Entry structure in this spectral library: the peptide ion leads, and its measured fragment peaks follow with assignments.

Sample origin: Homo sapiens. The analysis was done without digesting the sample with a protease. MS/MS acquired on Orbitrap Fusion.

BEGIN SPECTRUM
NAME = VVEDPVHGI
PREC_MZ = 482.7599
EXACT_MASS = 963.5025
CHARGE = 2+
mass,rel_int,annotation
84.044,0.056,E-H2O immonium
84.081,0.061,
86.096,0.383,L/I immonium
110.071,0.368,H immonium
118.086,0.140,
120.081,0.083,
129.102,0.143,
136.076,0.074,
143.118,0.034,
157.097,0.035,
157.133,0.065,
171.149,0.395,a2
173.128,0.080,
173.484,0.082,
185.092,0.052,
185.129,0.041,
189.123,0.035,y2
195.088,0.047,
199.144,0.240,b2
199.181,0.036,
201.124,0.048,
205.118,0.040,
223.155,0.142,
229.118,0.042,
251.150,0.230,
282.145,0.042,
290.161,0.038,
302.171,0.187,
315.166,0.039,
326.182,0.237,y3
328.187,0.039,b3
331.685,0.049,
381.214,0.073,
383.188,0.058,
399.224,0.665,
424.215,0.038,y8-H2O++
438.718,0.044,
451.238,0.035,
452.226,0.166,
503.291,0.038,
522.304,0.201,y5
537.315,0.150,
548.289,0.041,
565.310,1.000,
578.258,0.042,
630.322,0.040,
634.318,0.306,
635.277,0.035,
636.385,0.067,
637.331,0.157,y6
662.363,0.100,
735.405,0.034,
738.405,0.045,
739.375,0.045,
748.362,0.123,y7-H2O
750.416,0.068,
765.373,0.044,
766.374,0.857,y7
781.355,0.089,
846.439,0.046,
848.472,0.052,
865.442,0.111,y8
945.512,0.145,
964.511,1.000,parent
END SPECTRUM
Chance of being right: 99%